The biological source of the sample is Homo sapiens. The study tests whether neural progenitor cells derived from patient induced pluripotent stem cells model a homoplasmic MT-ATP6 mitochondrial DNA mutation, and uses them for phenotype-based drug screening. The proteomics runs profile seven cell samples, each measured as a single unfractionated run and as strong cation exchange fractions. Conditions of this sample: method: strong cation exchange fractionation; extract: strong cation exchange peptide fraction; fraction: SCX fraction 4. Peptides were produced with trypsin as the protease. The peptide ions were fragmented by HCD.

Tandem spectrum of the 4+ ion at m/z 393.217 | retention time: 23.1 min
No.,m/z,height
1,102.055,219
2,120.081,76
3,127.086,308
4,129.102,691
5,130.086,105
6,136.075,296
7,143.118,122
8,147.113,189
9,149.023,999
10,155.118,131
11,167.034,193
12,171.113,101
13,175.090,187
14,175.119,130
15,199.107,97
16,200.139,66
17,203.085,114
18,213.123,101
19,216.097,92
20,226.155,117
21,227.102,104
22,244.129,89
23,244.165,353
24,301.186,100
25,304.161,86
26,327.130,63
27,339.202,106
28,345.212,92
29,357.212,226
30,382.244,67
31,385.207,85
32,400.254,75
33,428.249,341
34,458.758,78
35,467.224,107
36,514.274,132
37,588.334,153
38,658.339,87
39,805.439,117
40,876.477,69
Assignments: 102.055: immonium E, 129.102: y1-H2O+, 130.086: y1-NH3+, 147.113: y1+, 226.155: y2-H2O+, 244.165: y2+, 339.202: b3-H2O+, 345.212: y3+, 357.212: b3+, 400.254: a4+, 428.249: b4+, 458.758: y8++, 514.274: y9-H2O++, 588.334: y5+
Proposed peptides:
  KVEAPETNIDKTPK	almost certain
Mods: none; Intensity explained: 42%; Bonds covered: 7 of 13; From protein: Zinc finger CCCH domain-containing protein 11A (ZC3H11A, O75152); Protein's organism: Homo sapiens; Measured neutral mass: 1568.839 Da